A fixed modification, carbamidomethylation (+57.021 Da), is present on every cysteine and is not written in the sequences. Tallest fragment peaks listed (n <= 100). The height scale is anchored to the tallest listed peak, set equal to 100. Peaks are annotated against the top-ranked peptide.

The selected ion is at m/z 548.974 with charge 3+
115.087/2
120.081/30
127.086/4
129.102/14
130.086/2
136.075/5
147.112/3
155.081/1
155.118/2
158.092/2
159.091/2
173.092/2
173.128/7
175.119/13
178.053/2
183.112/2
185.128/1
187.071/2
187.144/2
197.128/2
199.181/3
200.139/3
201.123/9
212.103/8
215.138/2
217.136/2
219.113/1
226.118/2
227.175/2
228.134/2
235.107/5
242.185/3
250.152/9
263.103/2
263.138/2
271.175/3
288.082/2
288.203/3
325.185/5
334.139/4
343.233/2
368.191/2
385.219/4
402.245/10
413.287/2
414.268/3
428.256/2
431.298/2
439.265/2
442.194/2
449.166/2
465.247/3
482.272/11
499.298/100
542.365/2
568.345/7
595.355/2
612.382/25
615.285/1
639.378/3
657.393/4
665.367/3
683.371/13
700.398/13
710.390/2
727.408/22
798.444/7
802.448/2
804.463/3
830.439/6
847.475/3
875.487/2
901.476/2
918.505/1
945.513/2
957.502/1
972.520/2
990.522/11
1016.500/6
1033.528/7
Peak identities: 175.119 (y1 +R), 288.203 (y2 +L), 402.245 (y3 +N), 499.298 (y4 +P), 250.152 (y4^2), 612.382 (y5 +I), 727.408 (y6 +D), 798.444 (y7 +A), 945.513 (y8 +F), 242.185 (b2 +KL), 343.233 (b3 +T), 414.268 (b4 +A), 700.398 (b6 +K(+43.01)D), 918.505 (b8 +FA), 1033.528 (b9 +D), 158.092 (y1-17), 271.175 (y2-17), 385.219 (y3-17), 482.272 (y4-17), 595.355 (y5-17), 568.345 (b5-17), 683.371 (b6-17), 830.439 (b7-17), 901.476 (b8-17), 1016.500 (b9-17), 155.081 (int TA-18), 173.092 (int TA), 187.071 (int AD), 187.144 (int LT-28), 197.128 (int LT-18), 200.139 (int NL-28), 212.103 (int PN), 215.138 (int LT), 219.113 (int FA), 228.134 (int NL), 235.107 (int DF-28), 263.103 (int DF), 325.185 (int IPN), 334.139 (int DFA), 449.166 (int DFAD), 120.081 (immonium F)
Candidate: KLTAK(+43.01)DFADIPNLR, probability 90%
Molecular formula: C73H121N21O22 | Monoisotopic mass: 1643.8995 Da | Explained intensity: 75% | Bond coverage: 11 of 13 | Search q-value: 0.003 | Residues the ladder does not order: K1-L2, K5-D6

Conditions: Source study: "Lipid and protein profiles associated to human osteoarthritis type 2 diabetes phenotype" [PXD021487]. Sample species: Homo sapiens. Human articular cartilage from osteoarthritis patients with or without type 2 diabetes was profiled to find protein (and lipid) differences linked to the metabolic osteoarthritis/diabetes phenotype. The proteomic part uses label-free shotgun LC-MS/MS of cartilage digests. Sample conditions: material: cartilage tissue; clinical group: osteoarthritis; extract: tryptic peptide digest. Protein cleavage by trypsin. Instrument: Q Exactive, HCD.